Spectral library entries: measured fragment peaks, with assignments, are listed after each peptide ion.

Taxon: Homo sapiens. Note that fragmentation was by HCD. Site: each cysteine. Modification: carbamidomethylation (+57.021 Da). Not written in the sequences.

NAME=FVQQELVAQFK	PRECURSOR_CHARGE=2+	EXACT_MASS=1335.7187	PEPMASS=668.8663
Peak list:
120.081:90(immonium F) 129.103:21(y1-H2O) 130.087:13(y1-NH3) 136.076:16 147.113:27(y1) 159.092:15
185.165:28 219.150:100(a2) 240.098:28 246.157:29 247.144:24(b2) 255.149:16
257.124:14(int. QQ) 260.197:16 272.176:44 294.181:37(y2) 300.172:13 369.141:33
375.202:15(b3) 405.213:14(y3-NH3) 422.240:17(y3) 482.227:20 493.278:77(y4) 503.259:22(b4)
536.794:61(y9-H2O++) 537.765:18 561.300:15 592.347:48(y5) 690.343:21 705.430:41(y6)
834.474:42(y7) 876.424:33 937.402:19 945.510:20(y8-NH3) 962.531:34(y8) 977.475:21
1036.471:32 1073.568:29(y9-NH3) 1074.544:27 1090.592:29(y9)
END
Confidence: 99%

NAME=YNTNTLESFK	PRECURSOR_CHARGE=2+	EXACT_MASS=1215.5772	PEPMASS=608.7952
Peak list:
119.049:7 120.081:6(immonium F) 129.102:15(y1-H2O) 136.076:100(immonium Y) 147.113:17(y1) 187.072:8
216.097:8(int. NT) 233.092:29 244.093:9 250.119:7(a2) 261.087:32(b2-NH3) 276.167:6
278.113:55(b2) 294.180:10(y2) 379.160:8(b3) 381.213:30(y3) 389.251:7 461.240:6(y8-H2O++)
502.333:5 510.255:23(y4) 518.260:7(y9-H2O++) 591.279:7 599.791:11(parent-H2O++) 600.287:13(parent-NH3++)
600.813:19 617.362:14 623.342:16(y5) 724.388:26(y6) 748.384:7 817.481:12
838.430:26(y7) 861.463:10 874.481:10 921.471:16(y8-H2O) 922.459:14(y8-NH3) 939.478:68(y8)
1003.544:6 1035.495:7 1036.512:8 1053.523:14(y9)
END
Confidence: 99%

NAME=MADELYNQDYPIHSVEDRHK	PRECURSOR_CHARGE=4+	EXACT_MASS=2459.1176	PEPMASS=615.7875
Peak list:
102.055:12(immonium E) 104.053:30(immonium M) 110.071:23(immonium H) 120.081:18 129.102:13(y1-H2O) 130.068:10
130.086:10(y1-NH3) 136.076:100(immonium Y) 147.113:13(y1) 175.090:25(a2) 187.071:12(int. AD) 200.139:17
203.085:14(b2) 243.134:37(int. EL) 245.077:28(int. DE) 278.116:11 316.114:15(int. ADE) 318.113:16(b3)
338.209:22 339.211:23 358.168:11 447.152:10(b4) 468.253:11 504.252:17(y8++)
560.235:13(b5) 600.317:13(y10-H2O++) 609.325:41(y10++) 684.336:11(y5) 690.852:35(y11++) 748.370:20(y12++)
803.894:14(y13-NH3++) 852.395:10 860.906:11(y14-NH3++) 869.420:14(y14++) 869.915:17(y14++ isotope) 870.438:29(y7)
950.946:9(y15++) 951.454:12(y15++ isotope) 1003.537:11 1007.508:14(y8)
END
Confidence: 99%

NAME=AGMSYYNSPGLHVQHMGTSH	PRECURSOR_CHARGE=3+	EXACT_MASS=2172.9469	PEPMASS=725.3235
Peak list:
110.072:39(immonium H) 136.076:56(immonium Y) 156.077:72(y1) 219.080:14(int. MS) 223.108:34(int. SY-CO) 225.098:14(y2-H2O)
243.109:30(y2) 247.107:18 251.102:14(int. SY) 260.106:14(b3) 276.101:12(int. GMS) 278.114:14(int. YN)
299.139:18 329.128:20(b4-H2O) 347.138:19(b4) 361.151:21 378.149:11 401.178:30(y4)
447.170:14 465.181:11 517.235:15(y9++) 532.219:30(y5) 641.809:12(y12-H2O++) 650.815:100(y12++)
669.277:30(y6) 685.326:11(y13-H2O++) 694.331:44(y13++) 742.347:12(y14-H2O++) 742.842:19(y14-NH3++) 751.351:42(y14++)
780.311:18(y7-NH3) 797.335:15(y7) 824.374:15(y15-NH3++) 832.883:61(y15++) 896.405:28(y8) 914.414:24(y16++)
914.915:32(y16++ isotope) 957.930:26(y17++) 1033.463:33(y9) 1300.622:31(y12)
END
Confidence: 99%

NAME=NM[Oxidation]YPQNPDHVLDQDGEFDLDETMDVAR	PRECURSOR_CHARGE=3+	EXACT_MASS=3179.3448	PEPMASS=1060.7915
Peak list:
246.156:29(y2) 262.086:88(b2) 294.954:11 345.225:10(y3) 402.933:12 425.150:48(b3)
460.251:23(y4) 591.291:25(y5) 692.341:32(y6) 764.306:22(b6) 821.385:30(y7) 842.366:39(b14++)
842.856:34 870.869:20(b15++) 926.890:24(b16-NH3++) 935.402:43(b16++) 935.889:55 936.405:100(y8)
1008.925:26(b17++) 1049.490:45(y9) 1052.573:39 1055.120:37(parent-NH3+++) 1062.430:55 1066.438:29(b18++)
1066.946:42(b18++ isotope) 1123.482:21 1164.524:55(y10) 1181.488:17 1209.038:28(y21++) 1245.008:10(b21++)
1311.582:50(y11) 1325.564:18 1378.621:89(y24++) 1440.651:9(y12) 1441.625:11 1460.143:12(y25++)
1460.653:40(y25++ isotope) 1497.641:26(y13) 1498.673:11 1499.655:11
END
Confidence: 99%